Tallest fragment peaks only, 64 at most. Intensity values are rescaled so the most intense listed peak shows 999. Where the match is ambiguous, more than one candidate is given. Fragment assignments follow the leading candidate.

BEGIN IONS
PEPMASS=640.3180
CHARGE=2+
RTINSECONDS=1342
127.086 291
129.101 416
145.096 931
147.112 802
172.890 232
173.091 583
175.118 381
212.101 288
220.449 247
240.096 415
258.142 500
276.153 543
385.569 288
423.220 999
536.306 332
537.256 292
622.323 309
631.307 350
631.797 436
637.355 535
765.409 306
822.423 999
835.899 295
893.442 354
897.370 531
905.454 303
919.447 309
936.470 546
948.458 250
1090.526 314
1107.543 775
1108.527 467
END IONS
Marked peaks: y1 at 147.11, y2 at 276.15, y3 at 423.22, y4 at 536.31, y5 at 637.36, y6 at 765.41, y7 at 822.42, y8 at 936.47, y10 at 1107.54, b2 at 173.09, y1-18 at 129.10, y2-18 at 258.14, y8-17 at 919.45, y10-17 at 1090.53, b3-18 at 212.10, a2 at 145.10, precursor-18^2+ at 631.31, precursor-17^2+ at 631.80
Interpretation: ATGNNGQTLFEK - high
PTMs: none | Formula: C54H86N16O20 | Precursor error: +0.8 ppm | Intensity explained: 68% | Bond coverage: 9 of 11 | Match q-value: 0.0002 | Observed mass: 1278.621 Da | Order not fixed by the main ion series: A1-T2, G3-N4

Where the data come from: Proteins were proteolysed with trypsin. Acquired on Orbitrap Exploris 480 with HCD.